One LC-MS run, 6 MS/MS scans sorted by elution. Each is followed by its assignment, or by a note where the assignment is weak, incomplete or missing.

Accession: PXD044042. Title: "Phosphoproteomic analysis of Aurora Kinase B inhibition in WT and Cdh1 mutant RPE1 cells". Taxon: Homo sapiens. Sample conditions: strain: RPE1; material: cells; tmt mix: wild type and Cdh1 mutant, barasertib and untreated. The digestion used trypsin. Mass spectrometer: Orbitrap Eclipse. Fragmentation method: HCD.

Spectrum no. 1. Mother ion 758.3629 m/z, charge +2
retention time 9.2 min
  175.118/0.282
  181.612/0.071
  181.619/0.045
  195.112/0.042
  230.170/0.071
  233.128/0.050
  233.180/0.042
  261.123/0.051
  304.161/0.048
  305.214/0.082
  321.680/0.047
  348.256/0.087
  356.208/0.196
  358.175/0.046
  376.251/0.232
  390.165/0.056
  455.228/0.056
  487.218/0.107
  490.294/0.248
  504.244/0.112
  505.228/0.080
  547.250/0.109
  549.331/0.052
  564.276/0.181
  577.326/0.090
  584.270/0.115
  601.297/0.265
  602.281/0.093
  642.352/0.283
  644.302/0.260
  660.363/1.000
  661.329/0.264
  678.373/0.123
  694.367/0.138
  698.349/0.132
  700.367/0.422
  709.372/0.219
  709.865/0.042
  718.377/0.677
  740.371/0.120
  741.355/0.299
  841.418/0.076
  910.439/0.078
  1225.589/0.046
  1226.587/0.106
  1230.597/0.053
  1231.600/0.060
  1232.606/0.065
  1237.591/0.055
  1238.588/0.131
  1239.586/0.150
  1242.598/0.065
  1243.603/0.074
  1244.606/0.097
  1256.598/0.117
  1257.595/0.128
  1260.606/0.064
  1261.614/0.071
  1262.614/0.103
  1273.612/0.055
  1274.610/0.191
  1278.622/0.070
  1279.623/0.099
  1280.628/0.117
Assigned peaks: 175.118 = y1; 304.161 = y2; 305.214 = intact tag; 348.256 = a1; 358.175 = internal PPY; 376.251 = b1; 390.165 = internal PYE; 455.228 = internal PPPY; 487.218 = internal PPYE; 490.294 = b2; 547.250 = y4-NH3; 549.331 = a3; 564.276 = y4; 577.326 = b3; 584.270 = internal PPPYE; 644.302 = y5-NH3; 660.363 = b4-H3PO4; 661.329 = y5; 709.372 = precursor-H3PO4++; 740.371 = y6-H2O; 741.355 = y6-NH3; 841.418 = y7-H3PO4
What it could be:
1. [TMTpro]-ANST[Phospho]PPPYER - 99%
Explained intensity: 45%; Bonds covered: 7 of 9; Protein's organism: Homo sapiens

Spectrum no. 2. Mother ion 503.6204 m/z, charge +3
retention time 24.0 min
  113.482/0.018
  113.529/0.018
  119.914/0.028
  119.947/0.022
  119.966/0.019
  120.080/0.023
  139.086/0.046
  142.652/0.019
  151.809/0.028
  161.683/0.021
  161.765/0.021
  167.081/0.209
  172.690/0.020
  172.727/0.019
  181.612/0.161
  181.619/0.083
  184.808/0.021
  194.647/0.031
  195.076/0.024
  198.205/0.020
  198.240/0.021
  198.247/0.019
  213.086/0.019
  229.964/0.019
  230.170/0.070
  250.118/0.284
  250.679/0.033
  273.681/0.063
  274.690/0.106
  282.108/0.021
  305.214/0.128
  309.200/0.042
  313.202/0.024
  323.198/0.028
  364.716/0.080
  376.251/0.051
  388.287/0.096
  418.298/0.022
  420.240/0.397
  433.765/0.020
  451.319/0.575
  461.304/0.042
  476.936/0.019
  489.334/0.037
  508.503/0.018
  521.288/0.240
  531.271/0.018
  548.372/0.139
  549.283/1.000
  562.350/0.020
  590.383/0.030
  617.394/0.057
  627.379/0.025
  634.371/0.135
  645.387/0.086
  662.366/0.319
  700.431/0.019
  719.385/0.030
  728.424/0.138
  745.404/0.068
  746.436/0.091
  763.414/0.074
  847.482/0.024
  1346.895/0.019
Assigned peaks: 139.086 = internal S[Dehydrated]P-CO; 167.081 = internal S[Dehydrated]P; 274.690 = y2++; 305.214 = intact tag; 309.200 = y3++; 364.716 = y4-H2O++; 420.240 = b1; 451.319 = y1; 521.288 = a2; 531.271 = b2-H2O; 548.372 = y2; 549.283 = b2; 617.394 = y3; 634.371 = a3; 662.366 = b3; 728.424 = y4-H2O; 745.404 = b4-H2O; 746.436 = y4; 763.414 = b4; 847.482 = y5
What it could be:
1. [TMTpro]-DELTES[Dehydrated]PK[TMTpro] - 90%
Explained intensity: 69%; Bonds covered: 7 of 7; Protein's organism: Homo sapiens

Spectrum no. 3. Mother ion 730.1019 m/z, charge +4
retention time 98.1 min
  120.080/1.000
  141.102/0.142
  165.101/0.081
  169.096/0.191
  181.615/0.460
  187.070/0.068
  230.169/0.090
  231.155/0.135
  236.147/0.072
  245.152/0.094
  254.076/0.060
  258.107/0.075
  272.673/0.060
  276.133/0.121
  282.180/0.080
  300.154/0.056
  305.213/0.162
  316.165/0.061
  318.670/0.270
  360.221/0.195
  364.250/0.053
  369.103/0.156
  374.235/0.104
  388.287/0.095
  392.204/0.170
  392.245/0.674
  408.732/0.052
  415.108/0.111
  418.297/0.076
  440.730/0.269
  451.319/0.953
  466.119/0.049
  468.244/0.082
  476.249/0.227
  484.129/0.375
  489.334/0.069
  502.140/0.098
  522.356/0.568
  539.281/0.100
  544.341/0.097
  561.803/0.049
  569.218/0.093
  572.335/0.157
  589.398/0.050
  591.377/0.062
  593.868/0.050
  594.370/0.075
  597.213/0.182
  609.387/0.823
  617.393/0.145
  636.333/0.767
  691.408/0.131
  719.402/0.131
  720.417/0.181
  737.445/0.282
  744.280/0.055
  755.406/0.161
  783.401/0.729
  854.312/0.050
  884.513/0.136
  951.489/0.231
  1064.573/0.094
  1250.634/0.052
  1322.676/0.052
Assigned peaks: 120.080 = imm. F; 141.102 = internal PA-CO; 169.096 = internal PA; 187.070 = internal GE; 258.107 = internal GEA; 276.133 = internal FQ; 282.180 = internal PAL; 300.154 = internal LGE; 305.213 = intact tag; 316.165 = internal FPA; 360.221 = y4-H2O++; 364.250 = a1; 392.245 = b1; 451.319 = y1; 468.244 = internal PALGE; 476.249 = internal LFQS; 522.356 = y2; 539.281 = internal PALGEA; 572.335 = b3-CH4SO; 591.377 = y3-H2O; 609.387 = y3; 636.333 = b3; 719.402 = b4-CH4SO; 720.417 = y4-NH3; 737.445 = y4; 755.406 = a4; 783.401 = b4; 884.513 = y5; 951.489 = b6; 1064.573 = b7; 1250.634 = b9
What it could be:
1. [TMTpro]-SPM[Oxidation]FPALGEAS[Phospho]SDDDLFQSAK[TMTpro] - 50%
2. [TMTpro]-SPM[Oxidation]FPALGEASS[Phospho]DDDLFQSAK[TMTpro] - 45%
The fragments leave the site open.

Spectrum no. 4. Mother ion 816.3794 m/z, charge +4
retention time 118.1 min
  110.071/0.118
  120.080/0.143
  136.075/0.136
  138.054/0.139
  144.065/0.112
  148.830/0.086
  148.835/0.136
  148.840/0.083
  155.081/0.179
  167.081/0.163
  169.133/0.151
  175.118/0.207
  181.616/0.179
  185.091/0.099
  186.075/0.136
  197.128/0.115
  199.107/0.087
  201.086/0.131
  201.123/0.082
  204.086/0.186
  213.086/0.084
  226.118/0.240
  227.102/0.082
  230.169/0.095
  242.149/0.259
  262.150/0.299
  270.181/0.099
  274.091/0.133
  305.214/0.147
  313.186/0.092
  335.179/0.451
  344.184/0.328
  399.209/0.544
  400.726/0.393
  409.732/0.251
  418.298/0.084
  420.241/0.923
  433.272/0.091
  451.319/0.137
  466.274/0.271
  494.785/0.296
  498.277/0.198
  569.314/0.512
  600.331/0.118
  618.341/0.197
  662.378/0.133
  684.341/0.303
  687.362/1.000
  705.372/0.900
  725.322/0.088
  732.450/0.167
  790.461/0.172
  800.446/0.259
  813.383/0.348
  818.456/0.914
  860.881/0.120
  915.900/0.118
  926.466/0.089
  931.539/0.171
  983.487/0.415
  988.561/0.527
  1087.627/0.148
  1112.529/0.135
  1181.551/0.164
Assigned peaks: 110.071 = imm. H; 175.118 = y1; 199.107 = internal PT; 201.086 = internal AE; 201.123 = internal SL; 242.149 = internal LQ; 262.150 = y2; 270.181 = internal LGV; 305.214 = intact tag; 313.186 = internal LQA; 399.209 = y3; 420.241 = b1; 498.277 = y4; 569.314 = y5; 600.331 = b3-H2O; 618.341 = b3; 684.341 = y6; 687.362 = b4-H2O; 705.372 = b4; 790.461 = a5; 800.446 = b5-H2O; 813.383 = y7; 818.456 = b5; 926.466 = y8; 931.539 = b6; 983.487 = y9; 988.561 = b7; 1087.627 = b8; 1112.529 = y10; 1181.551 = y11-H3PO4
What it could be:
1. [TMTpro]-DPTSLLGVLQAEADS[Phospho]TS[Phospho]EGLEDAVHSR isolated at M+1 - 60%
2. [TMTpro]-DPTSLLGVLQAEADST[Phospho]S[Phospho]EGLEDAVHSR isolated at M+1 - 35%
The fragments leave the site open.
Protein's organism: Homo sapiens

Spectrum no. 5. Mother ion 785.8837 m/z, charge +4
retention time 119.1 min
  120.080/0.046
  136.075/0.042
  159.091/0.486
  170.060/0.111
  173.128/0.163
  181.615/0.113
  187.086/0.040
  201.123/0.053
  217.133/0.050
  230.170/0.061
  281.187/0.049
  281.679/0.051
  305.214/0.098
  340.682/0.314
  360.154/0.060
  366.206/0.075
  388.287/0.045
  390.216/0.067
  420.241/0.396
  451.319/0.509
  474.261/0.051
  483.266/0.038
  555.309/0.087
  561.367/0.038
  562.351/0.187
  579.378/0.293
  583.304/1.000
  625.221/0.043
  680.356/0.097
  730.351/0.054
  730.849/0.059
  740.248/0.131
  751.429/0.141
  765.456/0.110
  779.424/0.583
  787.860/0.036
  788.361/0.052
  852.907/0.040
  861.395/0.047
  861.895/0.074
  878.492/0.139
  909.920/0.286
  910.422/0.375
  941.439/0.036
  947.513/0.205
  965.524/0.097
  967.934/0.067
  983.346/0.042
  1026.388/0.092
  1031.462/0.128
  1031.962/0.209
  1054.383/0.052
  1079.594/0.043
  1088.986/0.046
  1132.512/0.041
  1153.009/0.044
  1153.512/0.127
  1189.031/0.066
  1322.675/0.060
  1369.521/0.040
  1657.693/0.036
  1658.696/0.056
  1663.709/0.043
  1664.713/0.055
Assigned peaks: 120.080 = imm. F; 136.075 = imm. Y; 159.091 = imm. W; 173.128 = internal SI-CO; 201.123 = internal SI; 281.679 = y2-NH3++; 305.214 = intact tag; 360.154 = internal DPF; 420.241 = b1; 451.319 = y1; 555.309 = a2; 561.367 = y2-H2O; 562.351 = y2-NH3; 579.378 = y2; 583.304 = b2; 625.221 = internal PFD[Cation:Na]QD; 680.356 = b3; 740.248 = internal PFD[Cation:Na]QDD; 751.429 = a4; 765.456 = y3; 779.424 = b4; 787.860 = y10++; 788.361 = y10++ isotope; 861.395 = y11++; 861.895 = y11++ isotope; 878.492 = b5; 909.920 = y12++; 910.422 = y12++ isotope; 947.513 = b6-H2O; 965.524 = b6; 1031.962 = y14++; 1079.594 = y6; 1322.675 = b9
What it could be:
1. [TMTpro]-DYPVVSIEDPFDQDDWGAWQK[TMTpro] and a sodium ion in place of a proton (+21.982 Da), position not fixed by the fragments - 90%
Protein's organism: Homo sapiens

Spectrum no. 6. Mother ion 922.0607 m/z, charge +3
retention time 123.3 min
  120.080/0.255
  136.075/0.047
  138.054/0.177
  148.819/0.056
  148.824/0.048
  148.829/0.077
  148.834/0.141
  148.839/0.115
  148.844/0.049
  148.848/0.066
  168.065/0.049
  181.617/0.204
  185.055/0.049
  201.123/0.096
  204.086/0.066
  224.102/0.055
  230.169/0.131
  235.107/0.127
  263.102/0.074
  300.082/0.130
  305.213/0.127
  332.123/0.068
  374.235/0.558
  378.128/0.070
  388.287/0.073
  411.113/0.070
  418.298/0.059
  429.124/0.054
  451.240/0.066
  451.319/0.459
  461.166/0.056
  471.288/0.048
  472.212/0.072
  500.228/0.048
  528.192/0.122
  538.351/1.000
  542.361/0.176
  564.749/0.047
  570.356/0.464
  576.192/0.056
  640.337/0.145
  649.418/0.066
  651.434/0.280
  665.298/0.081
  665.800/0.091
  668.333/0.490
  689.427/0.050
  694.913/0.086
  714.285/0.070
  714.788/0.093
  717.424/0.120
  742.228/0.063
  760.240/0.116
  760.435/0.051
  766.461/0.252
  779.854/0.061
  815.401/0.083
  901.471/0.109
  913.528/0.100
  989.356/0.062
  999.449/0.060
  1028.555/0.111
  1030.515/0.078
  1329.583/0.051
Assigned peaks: 120.080 = imm. F; 201.123 = internal IS; 235.107 = internal DF-CO; 263.102 = internal DF; 305.213 = intact tag; 378.128 = internal DFD; 451.319 = y1; 471.288 = b2-H3PO4; 472.212 = b1; 538.351 = y2; 570.356 = b3-H3PO4; 640.337 = a3; 651.434 = y3; 668.333 = b3; 717.424 = b4-H3PO4; 766.461 = y4; 815.401 = b4; 913.528 = y5; 999.449 = b6-H3PO4; 1028.555 = y6
What it could be:
1. [TMTpro]-S[Phospho]PVFS[Phospho]DEDS[Phospho]DLDFDISK[TMTpro] - 99%
Explained intensity: 52%; Bonds covered: 9 of 16; Protein's organism: Homo sapiens